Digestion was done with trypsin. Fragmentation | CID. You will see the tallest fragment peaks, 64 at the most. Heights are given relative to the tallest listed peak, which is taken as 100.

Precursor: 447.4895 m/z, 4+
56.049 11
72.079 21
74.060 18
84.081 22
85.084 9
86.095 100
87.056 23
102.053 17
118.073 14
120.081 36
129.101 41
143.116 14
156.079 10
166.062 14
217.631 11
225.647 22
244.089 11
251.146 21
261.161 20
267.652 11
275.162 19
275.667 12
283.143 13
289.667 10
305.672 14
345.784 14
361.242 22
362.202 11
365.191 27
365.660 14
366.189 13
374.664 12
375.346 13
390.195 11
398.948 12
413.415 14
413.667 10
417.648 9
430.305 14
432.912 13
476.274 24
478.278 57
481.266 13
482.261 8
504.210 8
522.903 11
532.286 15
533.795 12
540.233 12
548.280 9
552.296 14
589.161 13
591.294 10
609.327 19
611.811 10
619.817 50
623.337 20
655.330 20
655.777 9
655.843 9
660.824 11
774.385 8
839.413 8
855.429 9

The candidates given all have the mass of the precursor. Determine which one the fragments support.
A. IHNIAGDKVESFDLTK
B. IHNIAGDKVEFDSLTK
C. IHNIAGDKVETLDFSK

Selected: A, IHNIAGDKVESFDLTK. The b and y ion matches total 12 for A, 10 for B and 10 for C.

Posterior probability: 0.99
What each peak is:
imm(L/I)	86.095
b(4)	478.278
y(11)++	619.817
y(1)-H2O	129.101
imm(F)	120.081
b(3)	365.191
y(4)	476.274
imm(N)	87.056
y(3)	361.242
imm(K-NH3)	84.081
imm(V)	72.079
b(2)	251.146
y(12)++	655.330
y(5)	623.337
b(5)++	275.162
y(1)++	74.060
imm(E)	102.053
b(5)-NH3	532.286
y(9)++	533.795
y(7)	839.413